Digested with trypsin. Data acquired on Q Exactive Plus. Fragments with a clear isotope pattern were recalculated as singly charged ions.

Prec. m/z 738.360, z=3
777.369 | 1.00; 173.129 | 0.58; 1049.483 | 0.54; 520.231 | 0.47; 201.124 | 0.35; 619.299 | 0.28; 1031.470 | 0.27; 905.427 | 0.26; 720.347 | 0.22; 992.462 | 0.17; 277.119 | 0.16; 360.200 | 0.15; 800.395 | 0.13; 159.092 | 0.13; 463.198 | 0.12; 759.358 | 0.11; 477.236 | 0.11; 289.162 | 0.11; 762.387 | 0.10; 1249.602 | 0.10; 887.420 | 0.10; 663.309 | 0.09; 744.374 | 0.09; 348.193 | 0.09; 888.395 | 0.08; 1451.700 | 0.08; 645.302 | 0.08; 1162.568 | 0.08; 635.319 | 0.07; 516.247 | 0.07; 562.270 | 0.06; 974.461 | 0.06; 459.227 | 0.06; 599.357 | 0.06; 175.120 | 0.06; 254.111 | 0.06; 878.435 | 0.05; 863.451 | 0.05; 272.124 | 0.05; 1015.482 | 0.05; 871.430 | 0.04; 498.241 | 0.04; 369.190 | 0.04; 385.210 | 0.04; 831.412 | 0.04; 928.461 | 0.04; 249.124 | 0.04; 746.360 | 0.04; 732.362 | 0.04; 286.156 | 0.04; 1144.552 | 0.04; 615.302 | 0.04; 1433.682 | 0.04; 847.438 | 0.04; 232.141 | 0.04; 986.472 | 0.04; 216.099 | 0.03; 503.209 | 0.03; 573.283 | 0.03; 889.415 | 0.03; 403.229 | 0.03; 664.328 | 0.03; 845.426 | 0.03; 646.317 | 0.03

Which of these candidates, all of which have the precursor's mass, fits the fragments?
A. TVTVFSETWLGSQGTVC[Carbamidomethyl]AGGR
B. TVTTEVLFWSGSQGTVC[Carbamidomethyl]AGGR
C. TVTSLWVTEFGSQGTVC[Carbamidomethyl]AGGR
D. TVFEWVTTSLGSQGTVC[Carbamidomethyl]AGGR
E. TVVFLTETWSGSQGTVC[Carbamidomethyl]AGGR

D = TVFEWVTTSLGSQGTVC[Carbamidomethyl]AGGR.

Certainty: 99%
Peak assignments:
| m/z | ion |
|---|---|
| 159.09 | imm. W |
| 173.13 | a2 |
| 175.12 | y1 |
| 201.12 | b2 |
| 216.10 | int. SQ |
| 232.14 | y2 |
| 249.12 | int. FE-CO |
| 277.12 | int. FE |
| 286.16 | int. WV |
| 289.16 | y3 |
| 348.19 | b3 |
| 360.20 | y4 |
| 459.23 | b4-H2O |
| 463.20 | int. FEW |
| 477.24 | b4 |
| 503.21 | y5-NH3 |
| 516.25 | int. EWVT |
| 520.23 | y5 |
| 562.27 | int. VFEW |
| 619.30 | y6 |
| 635.32 | a5 |
| 645.30 | b5-H2O |
| 663.31 | b5 |
| 720.35 | y7 |
| 732.36 | parent-H2O+++ |
| 744.37 | b6-H2O |
| 759.36 | y8-H2O |
| 762.39 | b6 |
| 777.37 | y8 |
| 845.43 | b7-H2O |
| 887.42 | y9-H2O |
| 888.40 | y9-NH3 |
| 905.43 | y9 |
| 992.46 | y10 |
| 1031.47 | y11-H2O |
| 1049.48 | y11 |
| 1144.55 | y12-H2O |
| 1162.57 | y12 |
| 1249.60 | y13 |
| 1433.68 | y15-H2O |
| 1451.70 | y15 |